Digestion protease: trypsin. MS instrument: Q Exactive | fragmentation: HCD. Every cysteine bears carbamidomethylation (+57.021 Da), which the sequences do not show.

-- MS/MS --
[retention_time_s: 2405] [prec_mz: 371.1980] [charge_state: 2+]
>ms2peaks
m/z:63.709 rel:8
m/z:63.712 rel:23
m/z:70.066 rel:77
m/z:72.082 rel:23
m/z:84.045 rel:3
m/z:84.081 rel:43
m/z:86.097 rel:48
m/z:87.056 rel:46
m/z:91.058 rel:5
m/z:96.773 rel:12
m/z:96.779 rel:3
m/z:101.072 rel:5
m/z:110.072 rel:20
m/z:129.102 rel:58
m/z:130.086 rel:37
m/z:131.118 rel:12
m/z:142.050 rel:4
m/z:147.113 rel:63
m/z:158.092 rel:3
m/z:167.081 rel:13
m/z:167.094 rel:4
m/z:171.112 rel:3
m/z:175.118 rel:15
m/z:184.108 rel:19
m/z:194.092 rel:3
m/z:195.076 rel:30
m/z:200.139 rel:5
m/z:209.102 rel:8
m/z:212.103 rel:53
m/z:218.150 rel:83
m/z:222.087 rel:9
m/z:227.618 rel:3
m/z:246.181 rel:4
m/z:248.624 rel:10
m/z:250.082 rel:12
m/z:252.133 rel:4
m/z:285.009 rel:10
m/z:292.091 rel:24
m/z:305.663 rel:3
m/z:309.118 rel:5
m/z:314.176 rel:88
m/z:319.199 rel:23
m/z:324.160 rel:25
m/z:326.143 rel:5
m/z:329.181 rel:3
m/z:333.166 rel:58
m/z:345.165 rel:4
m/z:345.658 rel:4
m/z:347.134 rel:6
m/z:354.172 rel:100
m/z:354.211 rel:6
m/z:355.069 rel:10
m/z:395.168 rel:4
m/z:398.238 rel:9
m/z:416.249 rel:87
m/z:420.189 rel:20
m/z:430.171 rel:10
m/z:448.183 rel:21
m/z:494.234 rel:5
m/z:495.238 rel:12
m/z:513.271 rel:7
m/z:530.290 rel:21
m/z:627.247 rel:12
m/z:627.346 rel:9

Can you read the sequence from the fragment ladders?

Neutral mass 740.381 Da (precursor m/z 371.1980, 2+).

y ions in order from the C-terminus, measured from water plus a proton (19.018):
y1 147.113: +128.095 = K
y2 218.150: +71.037 = A
y3 319.199: +101.049 = T
y4 416.249: +97.050 = P
y5 530.290: +114.041 = N
y6 627.346: +97.056 = P
Mass difference, last y ion to MH+: 114.04 = N

Start at 1.007 (a proton) and follow the b series from the N-terminus:
b2 212.103: +211.096 = a mass that would fit N + P
b3 326.143: +114.040 = N

The peptide comes out as NPNPTAK, calculated mass 740.382 Da.

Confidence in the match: 99%
Peak labels: y1 147.113 | y2 218.150 | y3 319.199 | y4 416.249 | y5 530.290 | y6 627.346 | y6++ 314.176 | b2 212.103 | b3 326.143 | y1-H2O 129.102 | y1-NH3 130.086 | y2-H2O 200.139 | y4-H2O 398.238 | y5-NH3 513.271 | y6-NH3++ 305.663 | b2-H2O 194.092 | b2-NH3 195.076 | b3-NH3 309.118 | a1 87.056 | a2 184.108 | immonium P 70.066 | immonium K-NH3 84.081